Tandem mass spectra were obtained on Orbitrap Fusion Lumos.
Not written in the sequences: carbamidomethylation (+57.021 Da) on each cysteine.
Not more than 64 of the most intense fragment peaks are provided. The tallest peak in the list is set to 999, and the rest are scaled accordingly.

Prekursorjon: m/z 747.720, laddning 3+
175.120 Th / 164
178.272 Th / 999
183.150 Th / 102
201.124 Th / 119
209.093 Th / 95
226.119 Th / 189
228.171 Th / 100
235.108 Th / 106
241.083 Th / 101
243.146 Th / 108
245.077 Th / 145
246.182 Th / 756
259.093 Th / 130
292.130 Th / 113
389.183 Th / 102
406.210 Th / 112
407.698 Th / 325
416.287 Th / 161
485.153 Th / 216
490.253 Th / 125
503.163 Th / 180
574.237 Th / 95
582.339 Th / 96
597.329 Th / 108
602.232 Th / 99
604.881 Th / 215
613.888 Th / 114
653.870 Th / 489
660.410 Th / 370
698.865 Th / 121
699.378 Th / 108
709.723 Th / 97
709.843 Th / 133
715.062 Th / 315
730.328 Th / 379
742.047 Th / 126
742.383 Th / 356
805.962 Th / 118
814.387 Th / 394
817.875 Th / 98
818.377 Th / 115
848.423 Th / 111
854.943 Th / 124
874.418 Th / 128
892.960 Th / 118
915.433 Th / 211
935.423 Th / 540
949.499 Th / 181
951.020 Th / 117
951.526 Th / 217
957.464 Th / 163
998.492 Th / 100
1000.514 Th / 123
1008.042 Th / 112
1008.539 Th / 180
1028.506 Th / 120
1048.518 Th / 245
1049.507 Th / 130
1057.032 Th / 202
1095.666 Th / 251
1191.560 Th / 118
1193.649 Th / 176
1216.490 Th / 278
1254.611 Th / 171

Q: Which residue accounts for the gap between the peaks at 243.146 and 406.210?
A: Observed 163.064, residue mass 163.063, matched to tyrosine (Y).

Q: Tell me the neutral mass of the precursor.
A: 2240.138 Da, calculated as (m/z − 1.00728) × 3.

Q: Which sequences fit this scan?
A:
1) KNYQSQADIPIRS(ph)PFGIVK	near certain

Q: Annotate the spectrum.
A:
226.119  b(2)-17
228.171  y(2)-18
243.146  b(2)
246.182  y(2)
292.130  YQ internal
389.183  b(3)-17
406.210  b(3)
416.287  y(4)
597.329  y(10)^2
604.881  y(11)-98^2
653.870  y(11)^2
660.410  y(6)
715.062  p-98^3
742.047  p-17^3
742.383  b(13)-98^2
892.960  b(16)-98^2
935.423  b(8)
949.499  b(17)-98^2
951.020  y(17)-98^2
951.526  y(17)-98^2+i
998.492  b(17)^2
1008.042  y(18)-98^2
1008.539  y(18)-98^2+i
1048.518  b(9)
1049.507  b(9)+i
1057.032  y(18)^2
1095.666  y(10)-98
1193.649  y(10)

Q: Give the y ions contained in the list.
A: y2, y4, y6, y10, y11 and y18.

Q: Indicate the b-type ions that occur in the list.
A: b2, b3, b8, b9 and b17.